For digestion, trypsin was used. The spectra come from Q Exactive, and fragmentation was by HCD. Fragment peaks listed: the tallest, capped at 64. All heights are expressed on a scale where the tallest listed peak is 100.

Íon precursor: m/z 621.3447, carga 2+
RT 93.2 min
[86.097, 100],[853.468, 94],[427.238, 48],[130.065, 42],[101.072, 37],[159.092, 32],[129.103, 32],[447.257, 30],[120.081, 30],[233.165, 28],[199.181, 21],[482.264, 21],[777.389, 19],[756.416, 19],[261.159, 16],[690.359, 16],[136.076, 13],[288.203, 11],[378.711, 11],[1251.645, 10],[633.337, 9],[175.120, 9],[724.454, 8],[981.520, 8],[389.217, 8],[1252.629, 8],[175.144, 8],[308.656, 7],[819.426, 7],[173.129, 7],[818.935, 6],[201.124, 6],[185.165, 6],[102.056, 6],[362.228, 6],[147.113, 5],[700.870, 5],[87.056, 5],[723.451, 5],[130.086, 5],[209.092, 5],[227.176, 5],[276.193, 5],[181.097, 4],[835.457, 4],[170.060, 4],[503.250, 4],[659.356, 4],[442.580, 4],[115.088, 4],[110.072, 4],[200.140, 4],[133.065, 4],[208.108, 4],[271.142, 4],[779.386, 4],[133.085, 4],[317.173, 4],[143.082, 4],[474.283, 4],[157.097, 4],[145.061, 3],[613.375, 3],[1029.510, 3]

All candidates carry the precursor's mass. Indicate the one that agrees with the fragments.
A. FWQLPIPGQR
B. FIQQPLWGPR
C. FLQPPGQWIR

C.

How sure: secure
What each peak is:
175.120  y1
288.203  y2
474.283  y3
659.356  y5
756.416  y6
378.711  y6++
853.468  y7
427.238  y7++
981.520  y8
261.159  b2
389.217  b3
233.165  a2
86.097  imm. L/I
101.072  imm. Q
120.081  imm. F
159.092  imm. W